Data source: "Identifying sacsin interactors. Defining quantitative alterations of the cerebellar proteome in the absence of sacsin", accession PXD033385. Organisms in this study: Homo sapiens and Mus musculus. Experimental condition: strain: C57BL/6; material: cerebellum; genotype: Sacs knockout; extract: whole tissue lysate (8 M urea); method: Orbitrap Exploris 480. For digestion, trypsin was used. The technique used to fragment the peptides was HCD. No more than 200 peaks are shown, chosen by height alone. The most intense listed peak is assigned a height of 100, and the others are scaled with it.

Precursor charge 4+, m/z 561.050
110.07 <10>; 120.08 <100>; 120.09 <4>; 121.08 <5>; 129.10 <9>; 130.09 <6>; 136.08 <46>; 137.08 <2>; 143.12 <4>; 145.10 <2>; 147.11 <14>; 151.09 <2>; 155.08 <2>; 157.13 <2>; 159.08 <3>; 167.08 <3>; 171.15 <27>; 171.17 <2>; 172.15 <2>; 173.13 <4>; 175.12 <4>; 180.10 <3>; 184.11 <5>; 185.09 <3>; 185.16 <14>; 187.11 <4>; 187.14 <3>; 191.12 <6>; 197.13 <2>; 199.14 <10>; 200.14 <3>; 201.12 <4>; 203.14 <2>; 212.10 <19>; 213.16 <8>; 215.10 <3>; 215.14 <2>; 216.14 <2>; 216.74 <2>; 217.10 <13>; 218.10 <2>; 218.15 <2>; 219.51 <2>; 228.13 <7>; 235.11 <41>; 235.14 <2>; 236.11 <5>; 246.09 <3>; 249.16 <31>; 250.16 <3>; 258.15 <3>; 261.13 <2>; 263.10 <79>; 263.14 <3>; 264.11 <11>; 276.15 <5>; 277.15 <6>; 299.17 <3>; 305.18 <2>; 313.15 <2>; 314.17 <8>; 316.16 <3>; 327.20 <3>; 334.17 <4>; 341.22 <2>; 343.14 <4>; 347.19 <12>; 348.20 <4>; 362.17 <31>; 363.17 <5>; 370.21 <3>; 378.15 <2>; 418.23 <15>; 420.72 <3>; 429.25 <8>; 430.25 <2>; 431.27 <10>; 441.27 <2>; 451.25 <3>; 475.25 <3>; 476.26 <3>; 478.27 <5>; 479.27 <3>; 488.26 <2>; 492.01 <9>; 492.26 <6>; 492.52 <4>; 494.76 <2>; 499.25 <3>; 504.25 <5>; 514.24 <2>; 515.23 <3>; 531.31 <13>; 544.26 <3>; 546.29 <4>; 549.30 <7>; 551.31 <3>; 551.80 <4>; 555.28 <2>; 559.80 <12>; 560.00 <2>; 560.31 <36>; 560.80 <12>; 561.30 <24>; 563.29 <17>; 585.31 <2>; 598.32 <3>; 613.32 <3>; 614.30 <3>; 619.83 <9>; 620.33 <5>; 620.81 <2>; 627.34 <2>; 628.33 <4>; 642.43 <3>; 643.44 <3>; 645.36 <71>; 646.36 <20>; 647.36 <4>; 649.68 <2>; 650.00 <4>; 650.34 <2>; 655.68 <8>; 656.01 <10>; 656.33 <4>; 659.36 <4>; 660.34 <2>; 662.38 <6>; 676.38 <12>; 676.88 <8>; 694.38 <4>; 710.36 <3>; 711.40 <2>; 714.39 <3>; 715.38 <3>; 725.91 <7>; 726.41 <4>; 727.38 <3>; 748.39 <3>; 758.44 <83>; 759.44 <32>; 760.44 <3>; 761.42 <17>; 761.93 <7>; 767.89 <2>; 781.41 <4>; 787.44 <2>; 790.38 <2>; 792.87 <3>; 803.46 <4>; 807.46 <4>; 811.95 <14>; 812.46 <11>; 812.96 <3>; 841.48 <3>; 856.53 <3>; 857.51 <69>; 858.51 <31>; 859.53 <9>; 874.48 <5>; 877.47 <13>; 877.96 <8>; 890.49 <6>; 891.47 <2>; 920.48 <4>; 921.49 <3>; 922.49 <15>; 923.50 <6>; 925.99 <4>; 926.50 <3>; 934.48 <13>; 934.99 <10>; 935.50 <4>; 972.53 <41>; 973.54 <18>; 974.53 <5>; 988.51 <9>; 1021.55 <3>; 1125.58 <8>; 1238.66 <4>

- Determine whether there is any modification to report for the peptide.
  No modification to report.

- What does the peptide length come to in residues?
  19 residues.

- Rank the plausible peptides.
  LYPNMTAVLLHNSQLDQRK
Conf.: very high, 99%

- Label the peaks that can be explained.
  - 136.08: Imm-Y
- 249.16: a2
- 761.42: y13++
- 563.29: y9++
- 811.95: y14++
- 147.11: y1
- 877.47: y15++
- 934.48: y16++
- 676.38: y11++
- 812.46: y14++ isotope
- 110.07: Imm-H
- 431.27: y3
- 934.99: y16++ isotope
- 656.01: y17+++ isotope
- 129.10: y1-H2O
- 988.51: y8
- 619.83: y10++
- 492.01: y17++++
- 1125.58: y9
- 877.96: y15++ isotope
- 676.88: y11++ isotope
- 655.68: y17+++
- 761.93: y13++ isotope
- 725.91: y12++
- 277.15: b2
- 492.26: y17++++ isotope
- 130.09: y1-NH3
- 874.48: y7
- 620.33: y10++ isotope
- 935.50: y16++ 2nd isotope
- 492.52: y17++++ 2nd isotope
- 925.99: y16-NH3++
- 343.14: internal-PNM
- 546.29: y4
- 726.41: y12++ isotope
- 1238.66: y10
- 926.50: y16-NH3++ isotope
- 812.96: y14++ 2nd isotope
- 451.25: y11+++
- 515.23: internal-PNMTA
- 614.30: internal-PNMTAV
- 250.16: a2 isotope
- 494.76: y8++
- 787.44: y6
- 585.31: y15+++
- 137.08: Imm-Y isotope
- 488.26: b4
- 627.34: b11++
- 216.14: y3++